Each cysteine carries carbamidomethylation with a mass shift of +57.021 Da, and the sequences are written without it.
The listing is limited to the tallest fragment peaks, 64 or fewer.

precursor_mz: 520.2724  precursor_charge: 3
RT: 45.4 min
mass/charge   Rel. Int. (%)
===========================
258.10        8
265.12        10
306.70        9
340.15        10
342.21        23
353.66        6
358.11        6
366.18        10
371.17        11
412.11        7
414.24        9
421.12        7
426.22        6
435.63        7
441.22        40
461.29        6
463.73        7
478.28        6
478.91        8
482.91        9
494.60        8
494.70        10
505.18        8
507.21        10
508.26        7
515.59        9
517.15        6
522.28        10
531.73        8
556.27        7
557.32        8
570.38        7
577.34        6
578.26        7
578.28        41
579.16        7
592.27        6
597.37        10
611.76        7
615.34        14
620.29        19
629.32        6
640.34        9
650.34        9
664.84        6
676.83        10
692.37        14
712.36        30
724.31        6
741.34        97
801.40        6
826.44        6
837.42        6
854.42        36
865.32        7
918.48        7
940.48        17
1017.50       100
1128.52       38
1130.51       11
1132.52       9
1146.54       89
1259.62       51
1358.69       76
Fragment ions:
- VIE internal, 342.21
- y5++, 371.17
- y3, 441.22
- y4, 578.28
- y5-NH3, 724.31
- y5, 741.34
- y6-NH3, 837.42
- y6, 854.42
- y7, 1017.50
- y8-H2O, 1128.52
- y8, 1146.54
- y9, 1259.62
- y10, 1358.69
Likeliest peptide: SLVIEYIYHHER
Assignment confidence: very strong, 99%
Explained intensity: 58%
Cleavages seen: 8 of 11
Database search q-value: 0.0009
Precursor neutral mass: 1557.795 Da

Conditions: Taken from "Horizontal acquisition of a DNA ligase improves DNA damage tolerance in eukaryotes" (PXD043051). The sample under study is from Adineta vaga. Recorded for this sample: material: whole animal soluble protein extract. The protein sample was treated with trypsin for digestion. These spectra were measured on timsTOF Pro.